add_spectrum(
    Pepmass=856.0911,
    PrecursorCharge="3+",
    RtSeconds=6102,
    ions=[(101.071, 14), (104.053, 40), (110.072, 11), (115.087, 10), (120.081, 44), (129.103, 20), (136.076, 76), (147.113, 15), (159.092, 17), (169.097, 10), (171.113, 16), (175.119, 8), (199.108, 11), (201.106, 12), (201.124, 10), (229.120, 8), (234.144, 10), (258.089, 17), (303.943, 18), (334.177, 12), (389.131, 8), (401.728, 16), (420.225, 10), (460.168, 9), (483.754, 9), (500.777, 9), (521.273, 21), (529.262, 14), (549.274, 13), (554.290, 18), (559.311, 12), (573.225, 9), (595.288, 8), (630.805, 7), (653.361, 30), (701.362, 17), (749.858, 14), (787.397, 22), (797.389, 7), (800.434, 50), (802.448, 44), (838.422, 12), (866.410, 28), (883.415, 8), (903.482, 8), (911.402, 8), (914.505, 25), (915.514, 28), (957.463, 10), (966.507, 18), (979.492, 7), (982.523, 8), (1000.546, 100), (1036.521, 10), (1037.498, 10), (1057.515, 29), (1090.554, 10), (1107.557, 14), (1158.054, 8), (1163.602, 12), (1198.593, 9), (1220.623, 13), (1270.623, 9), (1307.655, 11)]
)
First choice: VPAGSAAVFPC[+57.0215]MASGYPTPAITWSK [0.98]
Chemical formula: C117H176N28O33S2 | Precursor error: +4.6 ppm | Share of listed intensity explained: 61% | Backbone bonds with an ion: 14 of 24 | Taxon: Mus musculus | Precursor neutral mass: 2565.251 Da | Order not fixed by the main ion series: V1-A7, P10-C11, M12-A13, P19-I21
Fragment ions: 104.053: immonium M, 120.081: immonium F, 129.103: y1-H2O, 136.076: immonium Y, 147.113: y1, 159.092: immonium W, 169.097: int(PA), 171.113: int(AV), 199.108: int(PT), 234.144: y2, 258.089: int(PC[+57.0215]), 389.131: int(PC[+57.0215]M), 401.728: y7^2+, 420.225: y3, 460.168: int(PC[+57.0215]MA), 500.777: y9^2+, 521.273: y4, 554.290: b7, 653.361: b8, 800.434: b9, 802.448: y7, 903.482: y8, 957.463: y17^2+, 982.523: y9-H2O, 1000.546: y9, 1057.515: b11, 1163.602: y10, 1220.623: y11, 1307.655: y12

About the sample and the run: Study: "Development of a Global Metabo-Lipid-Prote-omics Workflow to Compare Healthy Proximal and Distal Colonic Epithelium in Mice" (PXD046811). This one is from Mus musculus. Sample details: genotype: wild type; health: healthy. The enzyme used for digestion was trypsin. Fragmentation was carried out by HCD, with Q Exactive HF-X as the instrument.